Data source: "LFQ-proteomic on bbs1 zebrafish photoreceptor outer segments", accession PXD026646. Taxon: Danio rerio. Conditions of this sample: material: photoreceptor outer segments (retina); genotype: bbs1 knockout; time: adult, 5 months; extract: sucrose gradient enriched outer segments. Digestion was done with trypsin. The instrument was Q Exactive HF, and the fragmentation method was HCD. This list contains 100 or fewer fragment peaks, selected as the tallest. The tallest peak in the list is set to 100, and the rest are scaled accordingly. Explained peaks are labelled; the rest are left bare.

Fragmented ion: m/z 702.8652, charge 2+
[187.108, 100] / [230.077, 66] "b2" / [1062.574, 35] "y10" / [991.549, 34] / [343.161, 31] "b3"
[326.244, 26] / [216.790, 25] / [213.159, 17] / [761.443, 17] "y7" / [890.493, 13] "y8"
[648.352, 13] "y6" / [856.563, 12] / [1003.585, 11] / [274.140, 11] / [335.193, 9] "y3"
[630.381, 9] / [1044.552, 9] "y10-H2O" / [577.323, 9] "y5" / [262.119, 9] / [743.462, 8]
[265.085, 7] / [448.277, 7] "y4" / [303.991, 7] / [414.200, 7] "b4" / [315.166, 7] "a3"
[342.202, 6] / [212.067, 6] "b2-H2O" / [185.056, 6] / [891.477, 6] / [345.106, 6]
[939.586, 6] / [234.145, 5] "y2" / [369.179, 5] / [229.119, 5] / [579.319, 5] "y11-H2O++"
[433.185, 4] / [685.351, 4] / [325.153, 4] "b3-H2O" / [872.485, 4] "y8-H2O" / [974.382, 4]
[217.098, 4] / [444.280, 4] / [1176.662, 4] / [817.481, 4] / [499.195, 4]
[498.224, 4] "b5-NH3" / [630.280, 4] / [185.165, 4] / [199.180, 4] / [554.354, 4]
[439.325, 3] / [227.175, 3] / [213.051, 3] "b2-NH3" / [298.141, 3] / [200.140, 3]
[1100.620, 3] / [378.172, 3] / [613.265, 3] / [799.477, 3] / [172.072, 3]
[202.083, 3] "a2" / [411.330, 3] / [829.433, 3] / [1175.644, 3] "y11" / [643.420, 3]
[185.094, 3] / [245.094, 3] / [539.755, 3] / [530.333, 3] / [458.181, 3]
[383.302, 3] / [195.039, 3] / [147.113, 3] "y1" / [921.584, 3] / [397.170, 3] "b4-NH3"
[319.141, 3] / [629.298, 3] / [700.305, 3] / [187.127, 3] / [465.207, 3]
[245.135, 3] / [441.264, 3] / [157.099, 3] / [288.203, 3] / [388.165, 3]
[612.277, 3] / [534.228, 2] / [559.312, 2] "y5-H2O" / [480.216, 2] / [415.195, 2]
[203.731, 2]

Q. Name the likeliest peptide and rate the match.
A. DNLATELAELTSK
Probability: 99%

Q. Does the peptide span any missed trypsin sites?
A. None were missed.

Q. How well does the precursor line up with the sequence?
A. Compared with the calculated m/z (702.8645), the error amounts to +1.0 ppm.

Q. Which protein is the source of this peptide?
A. Moesin b (msnb, E7F638), residues 413 to 425.

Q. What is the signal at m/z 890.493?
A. m/z 890.493 represents y8, namely the last 8 residues (ELAELTSK), charge 1+.